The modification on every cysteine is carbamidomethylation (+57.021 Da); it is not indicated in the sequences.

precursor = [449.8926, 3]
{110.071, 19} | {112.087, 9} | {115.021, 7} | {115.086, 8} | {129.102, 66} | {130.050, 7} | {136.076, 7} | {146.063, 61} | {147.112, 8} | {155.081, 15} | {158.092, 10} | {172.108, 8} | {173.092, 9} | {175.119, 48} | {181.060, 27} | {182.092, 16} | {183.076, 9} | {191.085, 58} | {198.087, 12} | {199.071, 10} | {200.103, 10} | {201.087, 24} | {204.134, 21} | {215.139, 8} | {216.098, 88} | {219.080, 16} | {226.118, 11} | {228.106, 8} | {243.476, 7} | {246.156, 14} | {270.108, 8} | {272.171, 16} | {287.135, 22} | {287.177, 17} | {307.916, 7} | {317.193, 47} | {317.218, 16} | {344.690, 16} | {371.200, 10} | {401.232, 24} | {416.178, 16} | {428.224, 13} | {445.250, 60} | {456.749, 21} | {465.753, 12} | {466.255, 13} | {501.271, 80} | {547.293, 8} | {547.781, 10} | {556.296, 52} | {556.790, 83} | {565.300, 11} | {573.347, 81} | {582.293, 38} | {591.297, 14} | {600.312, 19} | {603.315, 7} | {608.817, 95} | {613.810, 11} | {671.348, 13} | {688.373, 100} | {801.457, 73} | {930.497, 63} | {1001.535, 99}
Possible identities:
- MSQAELDKQAAR: 0.99
Monoisotopic mass: 1346.6612 Da; Mass error: -3.9 ppm; Intensity explained: 74%; Cleavages seen: 11 of 11; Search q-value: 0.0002; From protein: Late embryosis abundant group 4 protein PM9 (gGmpm9, Q01527); Protein's organism: Glycine max; Observed mass: 1346.656 Da; Order not shown by the fragments: none
Peak labels:
mz,ion
175.119,y1 +R
246.156,y2 +A
317.193,y3 +A
445.250,y4 +Q
573.347,y5 +K
287.177,y5^2+
688.373,y6 +D
344.690,y6^2+
801.457,y7 +L
401.232,y7^2+
930.497,y8 +E
465.753,y8^2+
1001.535,y9 +A
501.271,y9^2+
565.300,y10^2+ +Q
608.817,y11^2+ +S
219.080,b2 +MS
158.092,y1-NH3
428.224,y4-NH3
671.348,y6-NH3
456.749,y8-H2O^2+
556.296,y10-H2O^2+
556.790,y10-NH3^2+
191.085,a2
172.108,int QA-CO
173.092,int AE-CO
183.076,int AE-H2O
198.087,int SQ-H2O
200.103,int QA
201.087,int AE
216.098,int SQ
287.135,int SQA
416.178,int SQAE
112.087,imm(R-NH3)
466.255,y8^2+ isotope

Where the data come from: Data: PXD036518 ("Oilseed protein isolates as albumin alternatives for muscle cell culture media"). Sample details: organism: Glycine max; material: soybean protein isolate; extract: alkaline extraction, acid precipitation, soluble at pH 7.2, ultrafiltration 3 kDa. Digest: trypsin. Tandem mass spectra were obtained on Orbitrap Exploris 480 by means of HCD fragmentation.